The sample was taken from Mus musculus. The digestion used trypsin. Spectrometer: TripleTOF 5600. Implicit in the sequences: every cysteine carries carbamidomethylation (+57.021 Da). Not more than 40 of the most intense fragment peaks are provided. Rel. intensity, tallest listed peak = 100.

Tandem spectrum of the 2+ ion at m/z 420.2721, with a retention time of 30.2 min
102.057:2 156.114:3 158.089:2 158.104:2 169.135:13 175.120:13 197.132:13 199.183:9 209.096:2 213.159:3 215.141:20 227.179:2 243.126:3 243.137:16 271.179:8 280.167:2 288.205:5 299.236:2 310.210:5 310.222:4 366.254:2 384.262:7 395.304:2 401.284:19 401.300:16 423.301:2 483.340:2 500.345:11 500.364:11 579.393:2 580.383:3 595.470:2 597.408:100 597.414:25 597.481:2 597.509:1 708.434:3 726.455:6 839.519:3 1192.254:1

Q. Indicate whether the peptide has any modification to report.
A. Modifications to report: none.

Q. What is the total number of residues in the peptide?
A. 7 amino acid residues.

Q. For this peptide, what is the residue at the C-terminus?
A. Arginine, i.e. R.

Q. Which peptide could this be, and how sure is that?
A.
* IEPVLIR (confidence 98%)

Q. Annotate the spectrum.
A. immonium E 102.057, y1 175.120, LI-28 internal 199.183, VL internal 213.159, a2 215.141, LI internal 227.179, b2 243.137, y2-17 271.179, y2 288.205, y3-17 384.262, y3 401.284, PVLI internal 423.301, y4-17 483.340, y4 500.364, y5-17 580.383, y5 597.408, y6-18 708.434, y6 726.455